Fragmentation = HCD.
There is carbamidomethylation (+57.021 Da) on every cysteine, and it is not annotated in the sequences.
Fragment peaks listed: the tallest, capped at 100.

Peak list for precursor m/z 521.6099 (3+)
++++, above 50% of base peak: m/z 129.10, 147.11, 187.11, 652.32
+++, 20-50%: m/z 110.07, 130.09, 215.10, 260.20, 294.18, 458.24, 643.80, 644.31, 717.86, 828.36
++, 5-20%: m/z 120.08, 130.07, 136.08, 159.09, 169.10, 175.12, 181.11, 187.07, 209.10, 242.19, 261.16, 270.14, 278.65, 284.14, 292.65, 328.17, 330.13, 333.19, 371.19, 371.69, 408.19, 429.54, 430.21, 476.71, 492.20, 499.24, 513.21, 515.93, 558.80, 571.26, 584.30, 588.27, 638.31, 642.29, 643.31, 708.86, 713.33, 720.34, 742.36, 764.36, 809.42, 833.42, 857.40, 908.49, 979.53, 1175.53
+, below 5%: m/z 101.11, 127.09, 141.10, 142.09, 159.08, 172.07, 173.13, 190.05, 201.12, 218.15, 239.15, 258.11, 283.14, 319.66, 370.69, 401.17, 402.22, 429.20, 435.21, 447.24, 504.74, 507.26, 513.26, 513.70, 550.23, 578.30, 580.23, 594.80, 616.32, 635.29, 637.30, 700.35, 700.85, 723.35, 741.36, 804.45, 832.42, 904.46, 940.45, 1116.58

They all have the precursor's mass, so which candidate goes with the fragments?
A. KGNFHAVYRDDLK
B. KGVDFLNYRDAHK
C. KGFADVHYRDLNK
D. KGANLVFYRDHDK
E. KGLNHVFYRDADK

Answer: A, KGNFHAVYRDDLK.

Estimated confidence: secure, 99%
Assignments: a1 101.11, imm(H) 110.07, imm(F) 120.08, y1-H2O 129.10, y1-NH3 130.09, imm(Y) 136.08, y1 147.11, b2-NH3 169.10, y2-H2O 242.19, y2 260.20, b3-NH3 283.14, b5-NH3 2+ 284.14, b5 2+ 292.65, b6-NH3 2+ 319.66, b6 2+ 328.17, b4-NH3 430.21, b4 447.24, precursor-NH3 3+ 515.93, int. YRDD 550.23, y9 2+ 558.80, b5 584.30, b10 2+ 594.80, b6-NH3 638.31, b11-H2O 2+ 643.31, b11-NH3 2+ 643.80, b11-NH3 2+ isotope 644.31, b11 2+ 652.32, b12-NH3 2+ 700.35, b12-NH3 2+ isotope 700.85, b12 2+ 708.86, y12 2+ 717.86, y6 809.42, y7 908.49, y8 979.53, y9 1116.58